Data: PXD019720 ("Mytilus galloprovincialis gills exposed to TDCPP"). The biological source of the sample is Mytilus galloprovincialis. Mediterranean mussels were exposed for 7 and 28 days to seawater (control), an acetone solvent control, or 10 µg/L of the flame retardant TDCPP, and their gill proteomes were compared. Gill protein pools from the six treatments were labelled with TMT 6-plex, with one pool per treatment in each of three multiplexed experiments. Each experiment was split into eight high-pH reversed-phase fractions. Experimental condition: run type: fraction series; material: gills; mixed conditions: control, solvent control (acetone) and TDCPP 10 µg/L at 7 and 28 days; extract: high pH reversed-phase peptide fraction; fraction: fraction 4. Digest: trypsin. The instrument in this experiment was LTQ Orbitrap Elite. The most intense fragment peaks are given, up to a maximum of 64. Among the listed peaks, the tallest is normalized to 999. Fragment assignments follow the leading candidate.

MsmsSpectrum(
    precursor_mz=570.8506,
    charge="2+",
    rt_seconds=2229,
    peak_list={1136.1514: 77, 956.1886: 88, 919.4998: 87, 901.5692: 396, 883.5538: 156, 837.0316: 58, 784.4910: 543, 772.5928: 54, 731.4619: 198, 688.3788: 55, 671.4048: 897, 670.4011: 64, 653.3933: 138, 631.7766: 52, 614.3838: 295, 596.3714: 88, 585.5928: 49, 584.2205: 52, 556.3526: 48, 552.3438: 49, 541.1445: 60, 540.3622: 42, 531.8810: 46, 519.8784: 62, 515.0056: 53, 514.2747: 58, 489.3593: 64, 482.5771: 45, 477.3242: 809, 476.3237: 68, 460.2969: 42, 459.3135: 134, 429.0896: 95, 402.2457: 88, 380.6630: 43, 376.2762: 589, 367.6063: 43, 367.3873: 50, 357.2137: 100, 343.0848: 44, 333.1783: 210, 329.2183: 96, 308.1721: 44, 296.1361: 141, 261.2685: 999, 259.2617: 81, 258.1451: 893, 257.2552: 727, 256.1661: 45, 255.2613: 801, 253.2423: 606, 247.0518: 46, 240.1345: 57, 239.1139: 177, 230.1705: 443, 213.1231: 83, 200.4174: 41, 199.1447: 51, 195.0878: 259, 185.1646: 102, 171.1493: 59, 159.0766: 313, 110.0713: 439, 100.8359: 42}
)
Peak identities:
* 376.2762 = y1 +K(+229.16)
* 477.3242 = y2 +T
* 614.3838 = y3 +H
* 671.4048 = y4 +G
* 784.4910 = y5 +I
* 883.5538 = y6 +V
* 159.0766 = b2 +TG
* 258.1451 = b3 +V
* 357.2137 = b4 +V
* 459.3135 = y2-H2O
* 460.2969 = y2-NH3
* 596.3714 = y3-H2O
* 653.3933 = y4-H2O
* 240.1345 = b3-H2O
* 329.2183 = a4
* 171.1493 = int. VV-CO
* 195.0878 = int. GH
* 199.1447 = int. VV
* 239.1139 = int. HT
* 256.1661 = int. GVV
* 296.1361 = int. GHT
* 308.1721 = int. IGH
* 110.0713 = imm(H)
* 230.1705 = intact tag
Peptide call: TGVVIGHTK(+229.16) (confidence 0.99)
Modified residues: a TMT 6/10/11-plex tag on K9; Chemical formula: C48[13C]4H90N13[15N]O14; Precursor mass error: +0.1 ppm; Share of listed intensity explained: 53%; Backbone bonds with an ion: 7 of 8; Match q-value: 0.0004; Source protein: Profilin (MGAL_10B041021, A0A8B6FT25); Residues: 107-115